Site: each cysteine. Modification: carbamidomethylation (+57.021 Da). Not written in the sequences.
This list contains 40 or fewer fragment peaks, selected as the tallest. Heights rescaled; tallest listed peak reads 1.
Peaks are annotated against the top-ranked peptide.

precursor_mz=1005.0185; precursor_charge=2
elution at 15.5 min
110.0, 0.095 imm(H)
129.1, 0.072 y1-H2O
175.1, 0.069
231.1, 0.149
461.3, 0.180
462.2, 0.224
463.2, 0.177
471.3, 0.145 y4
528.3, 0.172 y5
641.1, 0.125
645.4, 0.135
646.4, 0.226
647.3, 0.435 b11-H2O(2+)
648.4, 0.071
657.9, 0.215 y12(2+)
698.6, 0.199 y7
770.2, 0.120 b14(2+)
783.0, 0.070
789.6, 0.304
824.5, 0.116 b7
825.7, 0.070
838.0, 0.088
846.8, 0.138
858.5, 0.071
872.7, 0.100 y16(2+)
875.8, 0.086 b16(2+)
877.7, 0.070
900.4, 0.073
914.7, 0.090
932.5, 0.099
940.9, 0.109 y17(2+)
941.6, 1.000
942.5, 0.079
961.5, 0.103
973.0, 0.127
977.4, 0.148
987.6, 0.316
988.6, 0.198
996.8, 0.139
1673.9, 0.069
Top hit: KHATEQEKTEEGLGPNIK (confidence 99%)
Mods: none | Elemental formula: C85H141N25O31 | Share of listed intensity explained: 29% | Cleavages seen: 8 of 17

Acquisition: Enzyme used for proteolysis: trypsin. MS instrument: Orbitrap Eclipse. Fragment tolerance: 0.5 m/z.